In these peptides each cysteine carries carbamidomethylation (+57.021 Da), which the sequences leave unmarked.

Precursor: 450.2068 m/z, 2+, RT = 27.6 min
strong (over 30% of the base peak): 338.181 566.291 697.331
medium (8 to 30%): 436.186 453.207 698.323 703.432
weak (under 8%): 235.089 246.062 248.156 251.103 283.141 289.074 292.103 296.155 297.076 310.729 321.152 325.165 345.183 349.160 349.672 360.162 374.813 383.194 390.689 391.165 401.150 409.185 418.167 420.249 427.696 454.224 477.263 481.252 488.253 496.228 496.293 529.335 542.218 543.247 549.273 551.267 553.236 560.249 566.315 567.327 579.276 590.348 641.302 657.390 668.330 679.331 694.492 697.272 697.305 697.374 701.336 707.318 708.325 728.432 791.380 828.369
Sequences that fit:
1. AMMLDYR (confident, 99%)
Modified residues: none | Elemental formula: C38H62N10O11S2 | Calculated mass: 898.4041 Da | Mass error: -5.6 ppm | Matched intensity: 67% | Cleavages seen: 5 of 6 | Protein match: Branched-chain-amino-acid aminotransferase (ilvE, A0A0H3CB77) | Observed mass: 898.399 Da | Residues whose order the peaks leave open: Y6-R7
Ions assigned: 321.15 [y2-NH3], 338.18 [y2], 453.21 [y3], 566.29 [y4], 697.33 [y5], 828.37 [y6]

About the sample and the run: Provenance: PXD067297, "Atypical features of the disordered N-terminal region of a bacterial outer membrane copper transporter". Sample source (organism): Caulobacter vibrioides NA1000. Conditions of this sample: strain: NA1000; medium: PYE. Digestion: trypsin. Instrument: timsTOF Pro.